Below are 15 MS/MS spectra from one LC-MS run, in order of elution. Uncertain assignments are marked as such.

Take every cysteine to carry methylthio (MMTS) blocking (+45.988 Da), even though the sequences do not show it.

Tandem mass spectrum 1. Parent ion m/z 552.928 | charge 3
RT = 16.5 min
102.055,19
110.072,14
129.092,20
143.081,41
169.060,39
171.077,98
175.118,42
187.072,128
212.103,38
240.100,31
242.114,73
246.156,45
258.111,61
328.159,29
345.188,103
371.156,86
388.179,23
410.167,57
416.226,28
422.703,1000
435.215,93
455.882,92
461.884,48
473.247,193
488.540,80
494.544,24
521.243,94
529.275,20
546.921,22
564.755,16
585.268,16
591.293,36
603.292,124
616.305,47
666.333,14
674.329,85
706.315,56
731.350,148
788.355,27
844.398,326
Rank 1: RRPSGEADGDSPGEAR (good, 90%)
Intensity explained: 14%
Bonds covered: 5 of 15
Observed mass: 1655.762 Da
Matched peaks:
102.055,19 imm E
110.072,14 unassigned
129.092,20 unassigned
143.081,41 unassigned
169.060,39 unassigned
171.077,98 unassigned
175.118,42 y1
187.072,128 unassigned
212.103,38 unassigned
240.100,31 unassigned
242.114,73 unassigned
246.156,45 y2
258.111,61 unassigned
328.159,29 unassigned
345.188,103 unassigned
371.156,86 unassigned
388.179,23 unassigned
410.167,57 unassigned
416.226,28 unassigned
422.703,1000 unassigned
435.215,93 b8^2
455.882,92 unassigned
461.884,48 unassigned
473.247,193 unassigned
488.540,80 unassigned
494.544,24 unassigned
521.243,94 b10^2
529.275,20 y5
546.921,22 prec-H2O^3
564.755,16 b11^2
585.268,16 unassigned
591.293,36 unassigned
603.292,124 unassigned
616.305,47 y6
666.333,14 b6-NH3
674.329,85 unassigned
706.315,56 b14^2
731.350,148 unassigned
788.355,27 y8
844.398,326 unassigned

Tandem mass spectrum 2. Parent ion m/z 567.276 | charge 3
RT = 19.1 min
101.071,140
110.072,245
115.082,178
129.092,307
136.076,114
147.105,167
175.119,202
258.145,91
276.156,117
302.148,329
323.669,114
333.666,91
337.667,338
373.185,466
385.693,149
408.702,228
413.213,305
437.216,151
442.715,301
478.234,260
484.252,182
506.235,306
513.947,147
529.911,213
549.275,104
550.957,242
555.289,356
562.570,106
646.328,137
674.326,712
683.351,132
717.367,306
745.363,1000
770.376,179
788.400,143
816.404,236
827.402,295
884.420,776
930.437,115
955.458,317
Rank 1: YRGEPAAAGGSQAAHEK (firm, 99%)
Intensity explained: 84%
Bonds covered: 12 of 16
Observed mass: 1698.806 Da
Matched peaks:
101.071,140 imm Q
110.072,245 imm H
115.082,178 unassigned
129.092,307 unassigned
136.076,114 imm Y
147.105,167 unassigned
175.119,202 unassigned
258.145,91 y2-H2O
276.156,117 y2
302.148,329 b5^2
323.669,114 unassigned
333.666,91 y6-NH3^2
337.667,338 b6^2
373.185,466 b7^2
385.693,149 y7^2
408.702,228 b8^2
413.213,305 y3
437.216,151 b9^2
442.715,301 y9^2
478.234,260 y10^2
484.252,182 y4
506.235,306 b4
513.947,147 unassigned
529.911,213 unassigned
549.275,104 y12^2
550.957,242 unassigned
555.289,356 y5
562.570,106 unassigned
646.328,137 a6
674.326,712 b6
683.351,132 y6
717.367,306 a7
745.363,1000 b7
770.376,179 y7
788.400,143 a8
816.404,236 b8
827.402,295 y8
884.420,776 y9
930.437,115 b10
955.458,317 y10

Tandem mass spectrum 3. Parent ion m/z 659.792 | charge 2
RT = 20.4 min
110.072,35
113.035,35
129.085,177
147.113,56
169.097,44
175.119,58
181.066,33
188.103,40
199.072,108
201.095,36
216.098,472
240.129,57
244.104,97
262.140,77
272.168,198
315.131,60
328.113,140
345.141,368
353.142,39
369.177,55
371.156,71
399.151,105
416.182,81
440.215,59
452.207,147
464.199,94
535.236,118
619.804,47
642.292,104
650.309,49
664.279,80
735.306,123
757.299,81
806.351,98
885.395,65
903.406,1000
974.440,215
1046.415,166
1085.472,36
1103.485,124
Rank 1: TNEAPAAEASDDK (firm, 99%)
Intensity explained: 72%
Bonds covered: 9 of 12
Observed mass: 1317.569 Da
Matched peaks:
110.072,35 unassigned
113.035,35 unassigned
129.085,177 unassigned
147.113,56 y1
169.097,44 int AP
175.119,58 unassigned
181.066,33 unassigned
188.103,40 a2
199.072,108 b2-NH3
201.095,36 unassigned
216.098,472 b2
240.129,57 unassigned
244.104,97 unassigned
262.140,77 y2
272.168,198 unassigned
315.131,60 int NEA
328.113,140 b3-NH3
345.141,368 b3
353.142,39 unassigned
369.177,55 int EAPA
371.156,71 unassigned
399.151,105 b4-NH3
416.182,81 b4
440.215,59 int PAAEA
452.207,147 y9^2
464.199,94 y4
535.236,118 y5
619.804,47 unassigned
642.292,104 unassigned
650.309,49 unassigned
664.279,80 y6
735.306,123 unassigned
757.299,81 unassigned
806.351,98 y8
885.395,65 y9-H2O
903.406,1000 y9
974.440,215 y10
1046.415,166 unassigned
1085.472,36 y11-H2O
1103.485,124 y11

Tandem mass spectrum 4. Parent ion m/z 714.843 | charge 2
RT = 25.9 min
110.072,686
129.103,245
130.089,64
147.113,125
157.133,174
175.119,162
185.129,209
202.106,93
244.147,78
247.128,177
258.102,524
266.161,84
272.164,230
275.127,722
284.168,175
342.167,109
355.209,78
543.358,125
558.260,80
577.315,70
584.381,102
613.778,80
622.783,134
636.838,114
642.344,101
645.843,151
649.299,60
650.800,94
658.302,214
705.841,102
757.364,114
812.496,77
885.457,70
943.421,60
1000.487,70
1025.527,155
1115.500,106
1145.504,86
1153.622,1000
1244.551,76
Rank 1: LAEDDKDGVMAHK (firm, 99%)
Intensity explained: 44%
Bonds covered: 11 of 12
Observed mass: 1427.671 Da
Matched peaks:
110.072,686 imm H
129.103,245 y1-H2O
130.089,64 unassigned
147.113,125 y1
157.133,174 a2
175.119,162 unassigned
185.129,209 b2
202.106,93 unassigned
244.147,78 unassigned
247.128,177 unassigned
258.102,524 unassigned
266.161,84 y2-H2O
272.164,230 unassigned
275.127,722 unassigned
284.168,175 y2
342.167,109 unassigned
355.209,78 y3
543.358,125 unassigned
558.260,80 y10^2
577.315,70 unassigned
584.381,102 unassigned
613.778,80 y11-H2O^2
622.783,134 y11^2
636.838,114 unassigned
642.344,101 y6
645.843,151 unassigned
649.299,60 y12-H2O^2
650.800,94 unassigned
658.302,214 y12^2
705.841,102 prec-H2O^2
757.364,114 y7
812.496,77 unassigned
885.457,70 y8
943.421,60 b9
1000.487,70 y9
1025.527,155 unassigned
1115.500,106 y10
1145.504,86 b11
1153.622,1000 unassigned
1244.551,76 y11

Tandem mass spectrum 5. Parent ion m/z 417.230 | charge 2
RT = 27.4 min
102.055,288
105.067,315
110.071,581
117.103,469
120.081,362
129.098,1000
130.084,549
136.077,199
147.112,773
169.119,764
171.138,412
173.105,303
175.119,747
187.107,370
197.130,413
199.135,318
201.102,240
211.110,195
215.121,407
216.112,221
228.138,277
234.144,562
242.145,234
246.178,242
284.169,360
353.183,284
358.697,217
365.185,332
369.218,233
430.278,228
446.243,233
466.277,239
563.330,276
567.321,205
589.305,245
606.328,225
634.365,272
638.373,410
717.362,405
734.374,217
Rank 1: VQQLMSK (firm, 99%)
Intensity explained: 26%
Bonds covered: 4 of 6
Observed mass: 832.445 Da
Matched peaks:
102.055,288 unassigned
105.067,315 unassigned
110.071,581 unassigned
117.103,469 unassigned
120.081,362 unassigned
129.098,1000 unassigned
130.084,549 y1-NH3
136.077,199 unassigned
147.112,773 y1
169.119,764 unassigned
171.138,412 unassigned
173.105,303 unassigned
175.119,747 unassigned
187.107,370 unassigned
197.130,413 unassigned
199.135,318 unassigned
201.102,240 unassigned
211.110,195 b2-NH3
215.121,407 unassigned
216.112,221 unassigned
228.138,277 b2
234.144,562 y2
242.145,234 unassigned
246.178,242 unassigned
284.169,360 unassigned
353.183,284 unassigned
358.697,217 y6-H2O^2
365.185,332 y3
369.218,233 unassigned
430.278,228 unassigned
446.243,233 unassigned
466.277,239 unassigned
563.330,276 unassigned
567.321,205 unassigned
589.305,245 y5-NH3
606.328,225 y5
634.365,272 unassigned
638.373,410 unassigned
717.362,405 y6-NH3
734.374,217 unassigned

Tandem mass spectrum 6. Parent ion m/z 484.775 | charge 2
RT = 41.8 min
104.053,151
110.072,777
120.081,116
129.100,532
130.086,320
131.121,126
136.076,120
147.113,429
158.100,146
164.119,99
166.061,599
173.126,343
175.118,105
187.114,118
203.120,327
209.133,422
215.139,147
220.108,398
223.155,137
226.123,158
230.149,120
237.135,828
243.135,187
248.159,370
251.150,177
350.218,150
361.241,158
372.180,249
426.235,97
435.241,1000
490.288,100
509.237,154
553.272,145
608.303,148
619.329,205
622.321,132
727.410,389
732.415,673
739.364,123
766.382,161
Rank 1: VHLEELTK (firm, 99%)
Intensity explained: 55%
Bonds covered: 7 of 7
Observed mass: 967.535 Da
Matched peaks:
104.053,151 unassigned
110.072,777 imm H
120.081,116 unassigned
129.100,532 unassigned
130.086,320 y1-NH3
131.121,126 unassigned
136.076,120 unassigned
147.113,429 y1
158.100,146 unassigned
164.119,99 unassigned
166.061,599 unassigned
173.126,343 unassigned
175.118,105 unassigned
187.114,118 unassigned
203.120,327 unassigned
209.133,422 unassigned
215.139,147 int LT
220.108,398 unassigned
223.155,137 int HL-CO
226.123,158 unassigned
230.149,120 y2-H2O
237.135,828 b2
243.135,187 int LE
248.159,370 y2
251.150,177 int HL
350.218,150 b3
361.241,158 y3
372.180,249 unassigned
426.235,97 y7-H2O^2
435.241,1000 y7^2
490.288,100 y4
509.237,154 int HLEE
553.272,145 unassigned
608.303,148 b5
619.329,205 y5
622.321,132 unassigned
727.410,389 unassigned
732.415,673 y6
739.364,123 unassigned
766.382,161 unassigned

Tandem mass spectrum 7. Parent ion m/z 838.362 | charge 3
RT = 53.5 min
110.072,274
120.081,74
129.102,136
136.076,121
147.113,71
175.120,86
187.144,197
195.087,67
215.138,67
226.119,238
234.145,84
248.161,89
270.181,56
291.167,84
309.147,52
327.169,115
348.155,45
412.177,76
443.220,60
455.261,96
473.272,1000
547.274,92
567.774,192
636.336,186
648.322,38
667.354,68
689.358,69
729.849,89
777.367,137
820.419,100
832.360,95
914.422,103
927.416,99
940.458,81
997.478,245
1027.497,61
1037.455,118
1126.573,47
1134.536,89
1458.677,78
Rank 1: GMGGHGYGAGDAGSGFHGGGHFVHMR (good, 90%)
Intensity explained: 34%
Bonds covered: 9 of 25
Observed mass: 2512.064 Da
Matched peaks:
110.072,274 imm H
120.081,74 imm F
129.102,136 unassigned
136.076,121 imm Y
147.113,71 unassigned
175.120,86 y1
187.144,197 unassigned
195.087,67 unassigned
215.138,67 unassigned
226.119,238 unassigned
234.145,84 unassigned
248.161,89 unassigned
270.181,56 unassigned
291.167,84 unassigned
309.147,52 unassigned
327.169,115 unassigned
348.155,45 unassigned
412.177,76 unassigned
443.220,60 y3
455.261,96 unassigned
473.272,1000 unassigned
547.274,92 unassigned
567.774,192 y10^2
636.336,186 unassigned
648.322,38 unassigned
667.354,68 unassigned
689.358,69 y5
729.849,89 unassigned
777.367,137 y15^2
820.419,100 unassigned
832.360,95 prec-H2O^3
914.422,103 unassigned
927.416,99 y19^2
940.458,81 y8
997.478,245 y9
1027.497,61 unassigned
1037.455,118 y21^2
1126.573,47 unassigned
1134.536,89 y10
1458.677,78 unassigned

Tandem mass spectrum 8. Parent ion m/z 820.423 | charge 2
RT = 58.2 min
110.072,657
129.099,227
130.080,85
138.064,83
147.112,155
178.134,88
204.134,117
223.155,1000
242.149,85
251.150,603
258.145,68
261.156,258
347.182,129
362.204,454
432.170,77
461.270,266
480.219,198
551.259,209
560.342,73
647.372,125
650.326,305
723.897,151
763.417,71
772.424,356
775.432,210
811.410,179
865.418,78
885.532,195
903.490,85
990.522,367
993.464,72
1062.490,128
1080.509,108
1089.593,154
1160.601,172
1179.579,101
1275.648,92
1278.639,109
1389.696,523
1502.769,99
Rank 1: HINDAVSQGASVVTGGK (firm, 99%)
Intensity explained: 81%
Bonds covered: 15 of 16
Observed mass: 1638.831 Da
Matched peaks:
110.072,657 imm H
129.099,227 unassigned
130.080,85 unassigned
138.064,83 unassigned
147.112,155 y1
178.134,88 unassigned
204.134,117 y2
223.155,1000 a2
242.149,85 unassigned
251.150,603 b2
258.145,68 int AVS
261.156,258 y3
347.182,129 b3-H2O
362.204,454 y4
432.170,77 unassigned
461.270,266 y5
480.219,198 b4
551.259,209 b5
560.342,73 y6
647.372,125 y7
650.326,305 b6
723.897,151 unassigned
763.417,71 unassigned
772.424,356 unassigned
775.432,210 y9
811.410,179 prec-H2O^2
865.418,78 b8
885.532,195 unassigned
903.490,85 y10
990.522,367 y11
993.464,72 b10
1062.490,128 b11-H2O
1080.509,108 b11
1089.593,154 y12
1160.601,172 unassigned
1179.579,101 b12
1275.648,92 y14
1278.639,109 b13
1389.696,523 y15
1502.769,99 y16

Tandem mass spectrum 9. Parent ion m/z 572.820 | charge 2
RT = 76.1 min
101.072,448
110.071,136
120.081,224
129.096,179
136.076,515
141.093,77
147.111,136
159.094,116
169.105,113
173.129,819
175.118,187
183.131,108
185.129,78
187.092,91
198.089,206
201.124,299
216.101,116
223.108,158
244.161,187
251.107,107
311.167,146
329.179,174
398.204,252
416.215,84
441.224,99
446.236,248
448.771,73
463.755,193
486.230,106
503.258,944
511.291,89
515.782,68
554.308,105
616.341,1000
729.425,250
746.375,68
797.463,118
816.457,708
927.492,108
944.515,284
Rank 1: SLQSILGPSSR (firm, 99%)
Intensity explained: 66%
Bonds covered: 7 of 10
Observed mass: 1143.625 Da
Matched peaks:
101.072,448 imm Q
110.071,136 unassigned
120.081,224 unassigned
129.096,179 unassigned
136.076,515 unassigned
141.093,77 unassigned
147.111,136 unassigned
159.094,116 unassigned
169.105,113 unassigned
173.129,819 a2
175.118,187 y1
183.131,108 unassigned
185.129,78 unassigned
187.092,91 unassigned
198.089,206 unassigned
201.124,299 b2
216.101,116 unassigned
223.108,158 unassigned
244.161,187 unassigned
251.107,107 unassigned
311.167,146 unassigned
329.179,174 b3
398.204,252 b4-H2O
416.215,84 b4
441.224,99 unassigned
446.236,248 y4
448.771,73 unassigned
463.755,193 y9-H2O^2
486.230,106 y5-NH3
503.258,944 y5
511.291,89 b5-H2O
515.782,68 unassigned
554.308,105 unassigned
616.341,1000 y6
729.425,250 y7
746.375,68 unassigned
797.463,118 unassigned
816.457,708 y8
927.492,108 y9-NH3
944.515,284 y9

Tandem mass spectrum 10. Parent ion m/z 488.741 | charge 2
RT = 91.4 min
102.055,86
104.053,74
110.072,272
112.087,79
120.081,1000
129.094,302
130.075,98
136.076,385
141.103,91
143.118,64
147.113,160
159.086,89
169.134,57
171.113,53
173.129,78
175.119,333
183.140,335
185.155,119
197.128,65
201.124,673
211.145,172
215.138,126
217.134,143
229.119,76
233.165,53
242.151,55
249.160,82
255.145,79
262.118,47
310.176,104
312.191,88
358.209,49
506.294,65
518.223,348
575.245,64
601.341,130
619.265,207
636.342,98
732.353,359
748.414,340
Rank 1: FPLTPCPR (firm, 98%)
Intensity explained: 38%
Bonds covered: 4 of 7
Observed mass: 975.467 Da
Matched peaks:
102.055,86 unassigned
104.053,74 unassigned
110.072,272 unassigned
112.087,79 imm R-NH3
120.081,1000 imm F
129.094,302 unassigned
130.075,98 unassigned
136.076,385 unassigned
141.103,91 unassigned
143.118,64 unassigned
147.113,160 unassigned
159.086,89 unassigned
169.134,57 unassigned
171.113,53 unassigned
173.129,78 unassigned
175.119,333 y1
183.140,335 unassigned
185.155,119 unassigned
197.128,65 unassigned
201.124,673 unassigned
211.145,172 unassigned
215.138,126 unassigned
217.134,143 a2
229.119,76 unassigned
233.165,53 unassigned
242.151,55 unassigned
249.160,82 unassigned
255.145,79 y2-NH3
262.118,47 unassigned
310.176,104 unassigned
312.191,88 int PLT
358.209,49 b3
506.294,65 unassigned
518.223,348 y4
575.245,64 unassigned
601.341,130 unassigned
619.265,207 y5
636.342,98 unassigned
732.353,359 y6
748.414,340 unassigned

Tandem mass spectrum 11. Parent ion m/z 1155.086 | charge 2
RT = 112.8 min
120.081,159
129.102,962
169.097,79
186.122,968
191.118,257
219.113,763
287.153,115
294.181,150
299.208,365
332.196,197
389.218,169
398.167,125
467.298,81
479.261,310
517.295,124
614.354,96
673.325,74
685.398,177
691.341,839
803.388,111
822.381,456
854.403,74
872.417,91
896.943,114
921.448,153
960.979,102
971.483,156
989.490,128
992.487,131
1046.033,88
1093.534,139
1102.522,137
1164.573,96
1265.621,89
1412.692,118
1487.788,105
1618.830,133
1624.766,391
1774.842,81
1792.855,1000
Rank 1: AFIGKPAPDFTATAVMPDGQFK (firm, 99%)
Intensity explained: 89%
Bonds covered: 15 of 21
Observed mass: 2308.157 Da
Matched peaks:
120.081,159 imm F
129.102,962 y1-H2O
169.097,79 int PA
186.122,968 int GK
191.118,257 a2
219.113,763 b2
287.153,115 unassigned
294.181,150 y2
299.208,365 int IGK
332.196,197 b3
389.218,169 b4
398.167,125 int PDGQ
467.298,81 unassigned
479.261,310 y4
517.295,124 unassigned
614.354,96 unassigned
673.325,74 y6-H2O
685.398,177 b7
691.341,839 y6
803.388,111 unassigned
822.381,456 y7
854.403,74 unassigned
872.417,91 unassigned
896.943,114 unassigned
921.448,153 y8
960.979,102 y18^2
971.483,156 unassigned
989.490,128 y19^2
992.487,131 y9
1046.033,88 y20^2
1093.534,139 y10
1102.522,137 unassigned
1164.573,96 y11
1265.621,89 y12
1412.692,118 y13
1487.788,105 b15
1618.830,133 b16
1624.766,391 y15
1774.842,81 y17-H2O
1792.855,1000 y17

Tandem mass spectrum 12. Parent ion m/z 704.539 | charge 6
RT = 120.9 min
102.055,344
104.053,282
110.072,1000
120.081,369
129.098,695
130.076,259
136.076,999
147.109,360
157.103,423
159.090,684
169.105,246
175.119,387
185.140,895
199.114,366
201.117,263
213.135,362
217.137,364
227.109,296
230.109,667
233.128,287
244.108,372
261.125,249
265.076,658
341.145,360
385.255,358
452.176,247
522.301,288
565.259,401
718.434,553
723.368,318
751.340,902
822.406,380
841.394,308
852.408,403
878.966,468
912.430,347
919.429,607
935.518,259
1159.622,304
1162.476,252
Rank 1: VLLEEHTLVPSSALDNEVYDKLPSIHYGGAQQPVHPLR (tentative, 60%); or anything else (tentative, 40%)
Observed mass: 4221.190 Da
Matched peaks:
102.055,344 imm E
104.053,282 unassigned
110.072,1000 imm H
120.081,369 unassigned
129.098,695 unassigned
130.076,259 unassigned
136.076,999 imm Y
147.109,360 unassigned
157.103,423 unassigned
159.090,684 unassigned
169.105,246 unassigned
175.119,387 y1
185.140,895 unassigned
199.114,366 unassigned
201.117,263 unassigned
213.135,362 unassigned
217.137,364 unassigned
227.109,296 unassigned
230.109,667 unassigned
233.128,287 unassigned
244.108,372 unassigned
261.125,249 unassigned
265.076,658 unassigned
341.145,360 unassigned
385.255,358 y3
452.176,247 unassigned
522.301,288 unassigned
565.259,401 unassigned
718.434,553 y6
723.368,318 unassigned
751.340,902 unassigned
822.406,380 unassigned
841.394,308 unassigned
852.408,403 unassigned
878.966,468 y16^2
912.430,347 unassigned
919.429,607 unassigned
935.518,259 b8
1159.622,304 y11
1162.476,252 unassigned
Looks chimeric with: TPPNEALEPENPAWICQR [z=3] - y3 452.176, y4 565.259, b7 723.368, y5 751.340, b8 852.408, y7 919.429

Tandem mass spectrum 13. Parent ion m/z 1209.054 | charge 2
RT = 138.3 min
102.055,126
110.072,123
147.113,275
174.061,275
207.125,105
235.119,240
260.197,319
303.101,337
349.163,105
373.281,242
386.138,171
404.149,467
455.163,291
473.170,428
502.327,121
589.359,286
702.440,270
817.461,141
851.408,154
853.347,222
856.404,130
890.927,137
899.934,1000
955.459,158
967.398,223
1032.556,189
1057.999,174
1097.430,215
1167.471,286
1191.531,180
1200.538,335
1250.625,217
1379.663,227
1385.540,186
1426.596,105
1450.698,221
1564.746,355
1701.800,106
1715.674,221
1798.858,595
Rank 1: [Acetyl]-METSQPHNAESMSQDLSELLK (firm, 99%)
Intensity explained: 91%
Bonds covered: 17 of 20
Observed mass: 2416.093 Da
Matched peaks:
102.055,126 imm E
110.072,123 imm H
147.113,275 y1
174.061,275 b1
207.125,105 int PH-CO
235.119,240 int PH
260.197,319 y2
303.101,337 b2
349.163,105 int PHN
373.281,242 y3
386.138,171 b3-H2O
404.149,467 b3
455.163,291 unassigned
473.170,428 b4-H2O
502.327,121 y4
589.359,286 y5
702.440,270 y6
817.461,141 y7
851.408,154 y15^2
853.347,222 b7
856.404,130 unassigned
890.927,137 y16-H2O^2
899.934,1000 y16^2
955.459,158 y17-NH3^2
967.398,223 b8
1032.556,189 y9
1057.999,174 y19^2
1097.430,215 unassigned
1167.471,286 b10
1191.531,180 unassigned
1200.538,335 prec-NH3^2
1250.625,217 y11
1379.663,227 y12
1385.540,186 b12
1426.596,105 unassigned
1450.698,221 y13
1564.746,355 y14
1701.800,106 y15
1715.674,221 b15
1798.858,595 y16

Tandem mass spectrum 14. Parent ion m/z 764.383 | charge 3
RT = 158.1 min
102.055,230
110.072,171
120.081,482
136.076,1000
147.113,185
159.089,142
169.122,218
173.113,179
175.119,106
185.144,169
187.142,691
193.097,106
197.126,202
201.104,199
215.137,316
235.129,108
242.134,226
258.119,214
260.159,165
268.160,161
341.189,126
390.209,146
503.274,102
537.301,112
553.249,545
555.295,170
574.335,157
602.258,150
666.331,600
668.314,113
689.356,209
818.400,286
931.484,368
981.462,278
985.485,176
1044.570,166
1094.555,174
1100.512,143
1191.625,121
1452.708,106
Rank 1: MGQEGVPSTAAAFILEDALSQR (good, 90%)
Intensity explained: 27%
Bonds covered: 9 of 21
Observed mass: 2290.127 Da
Matched peaks:
102.055,230 imm E
110.072,171 unassigned
120.081,482 imm F
136.076,1000 unassigned
147.113,185 unassigned
159.089,142 unassigned
169.122,218 unassigned
173.113,179 unassigned
175.119,106 y1
185.144,169 unassigned
187.142,691 unassigned
193.097,106 unassigned
197.126,202 unassigned
201.104,199 unassigned
215.137,316 unassigned
235.129,108 unassigned
242.134,226 unassigned
258.119,214 unassigned
260.159,165 unassigned
268.160,161 unassigned
341.189,126 unassigned
390.209,146 y3
503.274,102 unassigned
537.301,112 unassigned
553.249,545 unassigned
555.295,170 unassigned
574.335,157 y5
602.258,150 b6
666.331,600 unassigned
668.314,113 unassigned
689.356,209 y6
818.400,286 y7
931.484,368 y8
981.462,278 unassigned
985.485,176 unassigned
1044.570,166 y9
1094.555,174 unassigned
1100.512,143 b12
1191.625,121 y10
1452.708,106 unassigned

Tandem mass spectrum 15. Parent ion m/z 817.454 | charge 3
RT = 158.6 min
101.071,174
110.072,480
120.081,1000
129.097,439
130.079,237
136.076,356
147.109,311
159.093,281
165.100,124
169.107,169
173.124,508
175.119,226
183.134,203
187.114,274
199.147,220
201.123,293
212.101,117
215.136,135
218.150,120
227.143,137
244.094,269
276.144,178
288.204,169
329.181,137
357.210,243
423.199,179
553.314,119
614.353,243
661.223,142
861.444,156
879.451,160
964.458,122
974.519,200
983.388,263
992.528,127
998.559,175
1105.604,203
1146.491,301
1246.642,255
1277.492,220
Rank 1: ADVHLLETILVVEEFKPDALAK (good, 90%)
Intensity explained: 41%
Bonds covered: 8 of 21
Observed mass: 2449.340 Da
Matched peaks:
101.071,174 unassigned
110.072,480 imm H
120.081,1000 imm F
129.097,439 unassigned
130.079,237 unassigned
136.076,356 unassigned
147.109,311 y1
159.093,281 unassigned
165.100,124 unassigned
169.107,169 unassigned
173.124,508 unassigned
175.119,226 unassigned
183.134,203 unassigned
187.114,274 unassigned
199.147,220 unassigned
201.123,293 y2-NH3
212.101,117 b4^2
215.136,135 unassigned
218.150,120 y2
227.143,137 unassigned
244.094,269 unassigned
276.144,178 unassigned
288.204,169 unassigned
329.181,137 unassigned
357.210,243 unassigned
423.199,179 b4
553.314,119 b10^2
614.353,243 y6
661.223,142 unassigned
861.444,156 b8-H2O
879.451,160 b8
964.458,122 unassigned
974.519,200 b9-H2O
983.388,263 unassigned
992.528,127 b9
998.559,175 unassigned
1105.604,203 b10
1146.491,301 unassigned
1246.642,255 y11
1277.492,220 unassigned

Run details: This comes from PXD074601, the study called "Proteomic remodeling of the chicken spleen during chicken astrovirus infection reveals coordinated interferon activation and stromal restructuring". The sample originates from Gallus gallus. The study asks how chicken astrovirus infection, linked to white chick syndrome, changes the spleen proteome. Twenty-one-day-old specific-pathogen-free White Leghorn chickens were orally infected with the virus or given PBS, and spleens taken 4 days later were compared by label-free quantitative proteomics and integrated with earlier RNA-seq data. Conditions of this sample: strain: specific-pathogen-free White Leghorn; material: spleen; time: 4 days post-infection. Cleavage enzyme: trypsin. Acquired on Q Exactive.